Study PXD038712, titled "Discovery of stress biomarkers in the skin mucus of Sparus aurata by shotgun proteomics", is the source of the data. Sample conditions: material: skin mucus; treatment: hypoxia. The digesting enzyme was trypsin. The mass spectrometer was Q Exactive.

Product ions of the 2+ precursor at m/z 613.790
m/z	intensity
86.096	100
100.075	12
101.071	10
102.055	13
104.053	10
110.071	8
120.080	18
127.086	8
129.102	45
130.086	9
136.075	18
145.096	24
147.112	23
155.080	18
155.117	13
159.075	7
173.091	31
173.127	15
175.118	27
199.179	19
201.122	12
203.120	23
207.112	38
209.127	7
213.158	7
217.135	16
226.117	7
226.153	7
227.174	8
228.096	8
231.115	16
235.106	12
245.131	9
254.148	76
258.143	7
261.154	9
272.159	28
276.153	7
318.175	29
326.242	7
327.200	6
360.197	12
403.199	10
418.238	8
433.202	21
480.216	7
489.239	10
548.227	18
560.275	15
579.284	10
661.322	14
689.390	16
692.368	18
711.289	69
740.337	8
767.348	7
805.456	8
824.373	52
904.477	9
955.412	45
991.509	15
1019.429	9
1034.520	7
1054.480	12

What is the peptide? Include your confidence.
1. ATVMIYDDGNK (prob. 0.99)

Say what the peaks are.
{"86.096": "Imm-L/I", "104.053": "Imm-M", "129.102": "y1-H2O", "130.086": "y1-NH3", "136.075": "Imm-Y", "145.096": "a2", "147.112": "y1", "155.080": "b2-H2O", "173.091": "b2", "173.127": "int TV-CO", "201.122": "int TV", "203.120": "int VM-CO", "217.135": "int MI-CO", "231.115": "int VM", "245.131": "int MI", "254.148": "b3-H2O", "261.154": "y2", "272.159": "b3", "318.175": "y3", "403.199": "b4", "433.202": "y4", "548.227": "y5", "711.289": "y6", "824.373": "y7", "955.412": "y8", "1054.480": "y9"}
Probably co-isolated: EPDRVLIGGDETAEGQR (3+, m/z 614.63): y1 175.118, y3 360.197, y4 489.239, y5 560.275, y6 661.322, y10 1019.429